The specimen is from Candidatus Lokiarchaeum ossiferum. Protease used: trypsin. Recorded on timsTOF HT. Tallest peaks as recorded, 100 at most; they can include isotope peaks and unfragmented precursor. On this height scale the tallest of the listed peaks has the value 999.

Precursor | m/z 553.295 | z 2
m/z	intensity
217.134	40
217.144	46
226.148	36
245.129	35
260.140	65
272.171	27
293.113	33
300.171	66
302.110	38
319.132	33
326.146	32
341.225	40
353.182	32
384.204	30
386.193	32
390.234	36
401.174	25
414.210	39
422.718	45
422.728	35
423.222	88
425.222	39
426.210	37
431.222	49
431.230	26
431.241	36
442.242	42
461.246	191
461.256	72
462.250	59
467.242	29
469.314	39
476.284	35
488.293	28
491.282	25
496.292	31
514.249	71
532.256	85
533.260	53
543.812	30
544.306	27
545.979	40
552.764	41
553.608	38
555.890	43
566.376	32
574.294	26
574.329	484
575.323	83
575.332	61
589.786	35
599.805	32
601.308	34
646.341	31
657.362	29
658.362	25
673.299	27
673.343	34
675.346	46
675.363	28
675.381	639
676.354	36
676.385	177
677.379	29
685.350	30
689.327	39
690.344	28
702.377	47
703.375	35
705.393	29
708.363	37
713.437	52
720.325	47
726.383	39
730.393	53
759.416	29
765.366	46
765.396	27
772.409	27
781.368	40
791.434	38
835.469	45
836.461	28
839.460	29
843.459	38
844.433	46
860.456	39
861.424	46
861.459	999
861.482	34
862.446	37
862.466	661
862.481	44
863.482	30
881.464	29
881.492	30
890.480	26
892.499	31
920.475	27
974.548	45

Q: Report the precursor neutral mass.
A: A neutral mass of 1104.575 Da follows from (m/z − 1.00728) × 2.

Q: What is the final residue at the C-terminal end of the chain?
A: Arginine, written R.

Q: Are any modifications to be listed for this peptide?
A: No, none to report.

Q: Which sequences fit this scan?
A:
1. MIWTLGQTR: 0.99

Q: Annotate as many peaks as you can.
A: 461.246: y4+ | 574.329: y5+ | 675.381: y6+ | 861.459: y7+ | 431.230: y7++ | 974.548: y8+ | 245.129: b2+ | 532.256: b4+ | 702.377: b6+ | 657.362: y6-H2O+ | 843.459: y7-H2O+ | 844.433: y7-NH3+ | 422.718: y7-NH3++ | 514.249: b4-H2O+ | 217.134: a2+ | 300.171: internal IW | 462.250: y4+ isotope | 533.260: b4+ isotope | 575.332: y5+ isotope | 658.362: y6-H2O+ isotope | 676.385: y6+ isotope | 703.375: b6+ isotope | 862.466: y7+ isotope

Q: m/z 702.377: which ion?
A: Ion: b6+. m/z: 702.377. Corresponds to the first 6 residues (MIWTLG), charge 1+.